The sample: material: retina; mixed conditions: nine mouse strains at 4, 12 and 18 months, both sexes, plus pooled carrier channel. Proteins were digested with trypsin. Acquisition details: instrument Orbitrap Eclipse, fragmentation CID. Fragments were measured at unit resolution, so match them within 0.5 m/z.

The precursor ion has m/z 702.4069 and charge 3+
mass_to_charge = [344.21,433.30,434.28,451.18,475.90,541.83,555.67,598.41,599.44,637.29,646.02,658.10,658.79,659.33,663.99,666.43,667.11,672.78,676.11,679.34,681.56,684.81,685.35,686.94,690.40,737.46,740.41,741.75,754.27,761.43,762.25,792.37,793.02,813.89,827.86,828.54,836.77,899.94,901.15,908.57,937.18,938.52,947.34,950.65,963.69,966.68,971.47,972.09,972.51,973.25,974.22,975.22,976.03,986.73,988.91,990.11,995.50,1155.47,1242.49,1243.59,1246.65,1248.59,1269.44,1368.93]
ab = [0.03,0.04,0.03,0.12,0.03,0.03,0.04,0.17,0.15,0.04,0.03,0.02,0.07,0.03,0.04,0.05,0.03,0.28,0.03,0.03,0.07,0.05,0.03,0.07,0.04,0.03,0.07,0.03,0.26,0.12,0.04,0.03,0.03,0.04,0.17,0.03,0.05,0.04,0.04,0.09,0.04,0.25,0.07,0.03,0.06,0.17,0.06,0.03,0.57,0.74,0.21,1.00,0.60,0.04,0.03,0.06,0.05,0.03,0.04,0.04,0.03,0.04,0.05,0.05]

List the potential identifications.
[TMTpro]-K[TMTpro]VNC[Carbamidomethyl]SFYFK[TMTpro]
Conf.: confident, 99%

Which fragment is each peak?
- y1-H2O, 433.30
- y1, 451.18
- y2, 598.41
- b6^2, 672.78
- y8^2, 684.81
- b1, 737.46
- b7^2, 754.27
- y3, 761.43
- y3 13C, 762.25
- b8^2, 827.86
- b2, 836.77
- y4, 908.57
- b3, 950.65
- y5, 995.50
- y6, 1155.47

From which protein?
Splicing factor U2AF 35 kDa subunit (U2af1, Q9D883), residues 15 to 23 (not unique: other genes encoding it, 2).

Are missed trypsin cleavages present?
After K1; 1 in total.